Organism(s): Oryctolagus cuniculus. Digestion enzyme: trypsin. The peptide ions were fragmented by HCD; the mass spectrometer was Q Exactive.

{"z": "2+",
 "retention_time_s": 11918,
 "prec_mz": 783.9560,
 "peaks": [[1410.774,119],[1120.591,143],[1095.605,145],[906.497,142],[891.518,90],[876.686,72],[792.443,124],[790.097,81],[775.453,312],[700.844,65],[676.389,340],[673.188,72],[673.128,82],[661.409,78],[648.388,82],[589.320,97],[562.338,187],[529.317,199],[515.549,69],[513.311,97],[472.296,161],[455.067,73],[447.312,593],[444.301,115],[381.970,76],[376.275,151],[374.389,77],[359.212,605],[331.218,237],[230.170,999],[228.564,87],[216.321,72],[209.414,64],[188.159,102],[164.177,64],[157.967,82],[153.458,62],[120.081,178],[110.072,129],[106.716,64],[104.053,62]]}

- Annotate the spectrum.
  376.275 is y1; 447.312 is y2; 562.338 is y3; 661.409 is y4; 792.443 is y5; 891.518 is y6; 1095.605 is y8; 359.212 is b1; 472.296 is b2; 529.317 is b3; 676.389 is b4; 775.453 is b5; 906.497 is b6; 1120.591 is b8; 331.218 is a1; 444.301 is a2; 648.388 is a4; 104.053 is immonium M; 120.081 is immonium F; 230.170 is intact tag

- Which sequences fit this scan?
  1. [TMT6plex]-EIGFVMVDAK[TMT6plex]	99%

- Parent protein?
  Calsequestrin-2 (CASQ2, P31235), residues 88 to 97.

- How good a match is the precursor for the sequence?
  Since the calculated m/z is 783.9519, the error works out to +5.2 ppm.

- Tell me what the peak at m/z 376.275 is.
  m/z 376.275 is assigned as y1, that is, the last residue (K), charge 1+.

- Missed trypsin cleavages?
  No site was missed.